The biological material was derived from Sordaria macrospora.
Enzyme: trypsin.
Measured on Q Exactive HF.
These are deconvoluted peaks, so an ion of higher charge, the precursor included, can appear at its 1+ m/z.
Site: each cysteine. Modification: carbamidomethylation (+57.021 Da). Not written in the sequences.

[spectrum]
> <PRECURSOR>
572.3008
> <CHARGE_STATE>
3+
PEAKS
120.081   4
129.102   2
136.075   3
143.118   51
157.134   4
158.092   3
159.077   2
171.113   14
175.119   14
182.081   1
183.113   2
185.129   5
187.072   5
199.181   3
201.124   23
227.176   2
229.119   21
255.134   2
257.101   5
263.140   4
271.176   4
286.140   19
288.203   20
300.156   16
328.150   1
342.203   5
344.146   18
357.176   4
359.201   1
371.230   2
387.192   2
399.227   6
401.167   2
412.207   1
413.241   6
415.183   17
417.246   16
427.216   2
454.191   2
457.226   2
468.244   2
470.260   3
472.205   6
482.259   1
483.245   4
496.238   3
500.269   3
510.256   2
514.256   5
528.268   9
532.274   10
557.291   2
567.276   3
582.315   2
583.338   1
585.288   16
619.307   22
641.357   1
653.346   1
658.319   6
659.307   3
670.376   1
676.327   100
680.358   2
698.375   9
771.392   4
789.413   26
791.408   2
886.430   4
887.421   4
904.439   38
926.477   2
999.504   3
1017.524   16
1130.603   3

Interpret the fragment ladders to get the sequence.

With m/z 572.3008 and charge 3+, the precursor has a neutral mass of 1713.881 Da.

Start at 19.018 (water plus a proton) and follow the y series from the C-terminus:
y1 175.119: +156.101 = R
y2 288.203: +113.084 = L/I
y3 417.246: +129.043 = E
y4 532.274: +115.028 = D
y5 619.307: +87.033 = S
y6 676.327: +57.020 = G
y7 789.413: +113.086 = L/I
y8 904.439: +115.026 = D
y9 1017.524: +113.085 = L/I
y10 1130.603: +113.079 = L/I
The gap from the last y ion to the whole peptide (MH+) is 584.28, which corresponds to unidentified residues

We read the b series from the N-terminus, starting from a proton (1.007):
b2 171.113: +170.106 = a mass that would fit A + V, or G + L/I
b3 286.140: +115.027 = D
b4 399.227: +113.087 = L/I
b5 514.256: +115.029 = D
b6 585.288: +71.032 = A
b7 698.375: +113.087 = L/I
b9 926.477: +228.102 = a mass that would fit D + L/I, or E + V, or M + P, or N + N

What the steps support is [gap 170.106]DLDALLDLGSDELR; they leave the rest open. Read L as L or I.

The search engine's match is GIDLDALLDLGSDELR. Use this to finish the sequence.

170.106 = GI (calculated 170.106)
The whole peptide comes to 1713.878 Da, against 1713.881 measured.

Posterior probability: 0.99
Fragment ions:
mz,ion
143.118,a2
157.134,int. AL-28
158.092,y1-17
159.077,int. DA-28
171.113,b2
175.119,y1
185.129,int. AL
187.072,int. DA
199.181,int. LL-28
201.124,int. ID-28
227.176,int. LL
229.119,int. ID
271.176,y2-17
286.140,b3
288.203,y2
300.156,int. LDA
342.203,int. IDL
344.146,int. DLD
371.230,a4
399.227,b4
413.241,int. LDAL
415.183,int. DLDA
417.246,y3
496.238,b5-18
514.256,b5
532.274,y4
557.291,y10-17^2
567.276,b6-18
585.288,b6
619.307,y5
658.319,y6-18
659.307,y6-17
670.376,a7
676.327,y6
680.358,b7-18
698.375,b7
789.413,y7
886.430,y8-18
887.421,y8-17
904.439,y8
926.477,b9
999.504,y9-18
1017.524,y9
1130.603,y10